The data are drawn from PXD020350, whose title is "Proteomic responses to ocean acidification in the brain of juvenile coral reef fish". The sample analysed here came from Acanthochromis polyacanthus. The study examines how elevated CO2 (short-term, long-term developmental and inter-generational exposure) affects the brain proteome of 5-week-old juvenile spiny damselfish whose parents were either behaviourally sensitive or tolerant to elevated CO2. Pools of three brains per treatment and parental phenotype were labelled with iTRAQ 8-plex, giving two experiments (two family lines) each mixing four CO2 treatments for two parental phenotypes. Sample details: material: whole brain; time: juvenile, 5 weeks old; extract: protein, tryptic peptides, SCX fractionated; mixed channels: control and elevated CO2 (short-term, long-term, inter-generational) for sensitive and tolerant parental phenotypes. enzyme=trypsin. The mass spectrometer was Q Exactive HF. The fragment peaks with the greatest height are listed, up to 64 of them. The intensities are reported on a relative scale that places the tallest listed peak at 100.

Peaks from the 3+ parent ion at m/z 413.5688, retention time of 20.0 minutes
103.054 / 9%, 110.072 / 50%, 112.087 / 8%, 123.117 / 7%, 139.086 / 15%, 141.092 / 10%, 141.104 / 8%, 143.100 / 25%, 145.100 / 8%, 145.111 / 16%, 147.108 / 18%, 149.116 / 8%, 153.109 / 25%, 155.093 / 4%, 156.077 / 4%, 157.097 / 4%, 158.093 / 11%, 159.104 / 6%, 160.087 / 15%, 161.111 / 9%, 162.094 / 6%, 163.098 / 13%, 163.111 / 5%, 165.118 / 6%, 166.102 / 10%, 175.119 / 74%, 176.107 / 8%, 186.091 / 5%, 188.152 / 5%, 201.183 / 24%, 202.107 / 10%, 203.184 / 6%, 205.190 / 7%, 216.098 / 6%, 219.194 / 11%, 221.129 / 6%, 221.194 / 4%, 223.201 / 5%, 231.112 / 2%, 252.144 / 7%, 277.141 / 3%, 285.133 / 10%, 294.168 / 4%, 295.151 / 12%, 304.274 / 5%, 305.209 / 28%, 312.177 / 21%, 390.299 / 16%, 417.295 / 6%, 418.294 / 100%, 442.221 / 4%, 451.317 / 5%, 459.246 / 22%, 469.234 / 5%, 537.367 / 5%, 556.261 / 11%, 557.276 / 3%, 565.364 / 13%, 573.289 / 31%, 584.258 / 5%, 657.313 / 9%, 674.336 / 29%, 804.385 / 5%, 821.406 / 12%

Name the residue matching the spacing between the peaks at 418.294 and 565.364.
A residue mass of 147.068, that of phenylalanine (F), matches the observed gap of 147.070.

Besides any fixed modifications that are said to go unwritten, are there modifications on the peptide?
Yes. Modification list: an iTRAQ 8-plex tag on the N-terminus.

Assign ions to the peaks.
175.119: y1 +R | 312.177: y2 +H | 459.246: y3 +F | 573.289: y4 +N | 674.336: y5 +T | 821.406: y6 +F | 418.294: b1 +(itraq8)-L | 565.364: b2 +F | 158.093: y1-NH3 | 294.168: y2-H2O | 295.151: y2-NH3 | 442.221: y3-NH3 | 556.261: y4-NH3 | 657.313: y5-NH3 | 804.385: y6-NH3 | 390.299: a1 | 537.367: a2 | 216.098: internal-TN | 285.133: internal-FH | 110.072: imm H | 112.087: imm R-NH3

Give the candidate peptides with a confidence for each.
(itraq8)-LFTNFHR
Estimated confidence: probable, 85%
Competing matches: (itraq8)-IFTNFHR (outside chance, 15%)

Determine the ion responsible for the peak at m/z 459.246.
At m/z 459.246 the ion is y3, which denotes the last 3 residues (FHR), charge 1+.

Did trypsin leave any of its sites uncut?
No.

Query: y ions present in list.
y1, y2, y3, y4, y5 and y6.

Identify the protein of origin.
Phosphatidylinositol transfer protein alpha isoform (A0A3Q1ENN9), residues 219 to 225; the same sequence is also encoded elsewhere (other genes: 3).